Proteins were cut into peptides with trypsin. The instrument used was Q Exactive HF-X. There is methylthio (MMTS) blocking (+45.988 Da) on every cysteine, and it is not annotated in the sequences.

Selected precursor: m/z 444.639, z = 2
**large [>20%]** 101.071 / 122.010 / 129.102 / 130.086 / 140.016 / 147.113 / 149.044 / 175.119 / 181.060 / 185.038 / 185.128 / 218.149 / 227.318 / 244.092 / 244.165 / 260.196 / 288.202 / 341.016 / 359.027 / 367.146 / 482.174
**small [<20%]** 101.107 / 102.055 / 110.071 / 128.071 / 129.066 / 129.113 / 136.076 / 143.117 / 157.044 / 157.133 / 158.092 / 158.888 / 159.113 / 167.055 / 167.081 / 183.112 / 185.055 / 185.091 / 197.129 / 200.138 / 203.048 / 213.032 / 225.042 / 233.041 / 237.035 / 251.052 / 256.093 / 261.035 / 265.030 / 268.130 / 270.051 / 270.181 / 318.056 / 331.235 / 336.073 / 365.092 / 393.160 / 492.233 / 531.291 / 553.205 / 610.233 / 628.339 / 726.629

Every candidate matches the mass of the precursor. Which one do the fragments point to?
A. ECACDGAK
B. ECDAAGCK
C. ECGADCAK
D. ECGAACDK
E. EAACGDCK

Answer: C

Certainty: very high
Marked peaks: {"K immonium": 101.107, "a1": 102.055, "y1-H2O": 129.102, "y1-NH3": 130.086, "y1": 147.113, "y2-H2O": 200.138, "y2": 218.149, "int(GAD)": 244.092, "a2": 251.052, "b2-H2O": 261.035, "b3-H2O": 318.056, "b3": 336.073, "y3": 367.146, "y4": 482.174, "y5": 553.205, "y6": 610.233}